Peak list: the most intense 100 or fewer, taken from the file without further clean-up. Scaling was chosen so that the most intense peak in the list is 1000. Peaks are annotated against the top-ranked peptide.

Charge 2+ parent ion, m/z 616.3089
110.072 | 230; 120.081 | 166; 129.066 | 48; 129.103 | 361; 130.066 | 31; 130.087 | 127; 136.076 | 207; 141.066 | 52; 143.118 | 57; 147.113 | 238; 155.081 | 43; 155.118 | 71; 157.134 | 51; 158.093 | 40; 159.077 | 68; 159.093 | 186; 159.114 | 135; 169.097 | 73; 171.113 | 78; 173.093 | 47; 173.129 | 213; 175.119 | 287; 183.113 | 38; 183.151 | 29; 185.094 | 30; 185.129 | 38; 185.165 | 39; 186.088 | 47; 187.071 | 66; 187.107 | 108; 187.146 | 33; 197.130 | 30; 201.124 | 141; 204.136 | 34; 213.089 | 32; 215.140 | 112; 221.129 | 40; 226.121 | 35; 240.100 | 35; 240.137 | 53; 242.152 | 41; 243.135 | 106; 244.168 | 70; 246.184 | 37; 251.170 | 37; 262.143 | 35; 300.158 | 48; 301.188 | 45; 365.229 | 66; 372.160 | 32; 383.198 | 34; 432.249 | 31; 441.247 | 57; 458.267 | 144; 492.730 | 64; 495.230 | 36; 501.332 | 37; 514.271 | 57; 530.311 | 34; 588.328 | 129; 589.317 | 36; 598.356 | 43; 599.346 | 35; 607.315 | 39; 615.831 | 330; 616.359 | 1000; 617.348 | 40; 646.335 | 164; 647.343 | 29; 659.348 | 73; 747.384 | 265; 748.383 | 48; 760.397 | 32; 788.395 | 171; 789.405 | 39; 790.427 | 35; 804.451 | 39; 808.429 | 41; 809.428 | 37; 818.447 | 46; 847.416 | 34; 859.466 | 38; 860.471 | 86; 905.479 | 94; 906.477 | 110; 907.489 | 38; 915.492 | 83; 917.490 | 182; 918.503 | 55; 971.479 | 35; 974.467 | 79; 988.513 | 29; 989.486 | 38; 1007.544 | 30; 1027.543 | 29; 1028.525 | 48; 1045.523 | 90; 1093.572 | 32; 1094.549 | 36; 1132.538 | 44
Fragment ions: y1-NH3 at 158.093; a2 at 159.077; y1 at 175.119; b2 at 187.071; y4-NH3 at 441.247; y4 at 458.267; y10-H2O 2+ at 514.271; y5 at 589.317; y6 at 646.335; y6 iso1 at 647.343; y7 at 747.384; y7 iso1 at 748.383; y8 at 860.471; y9 at 917.490; y10-H2O at 1027.543; y10-NH3 at 1028.525
Possible peptides:
1. GEQGLTGMP[Oxidation]GIR (70%)
Precursor neutral mass: 1230.603 Da

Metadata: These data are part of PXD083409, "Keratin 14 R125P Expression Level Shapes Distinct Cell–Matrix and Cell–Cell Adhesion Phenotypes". Organism: Homo sapiens. Recorded for this sample: material: integrin adhesion complexes from keratinocytes; time: 72 h culture; extract: DTBP-crosslinked integrin adhesion complex isolation, in-gel trypsin digestion. Protease for the digest: trypsin. The instrument was Q Exactive HF.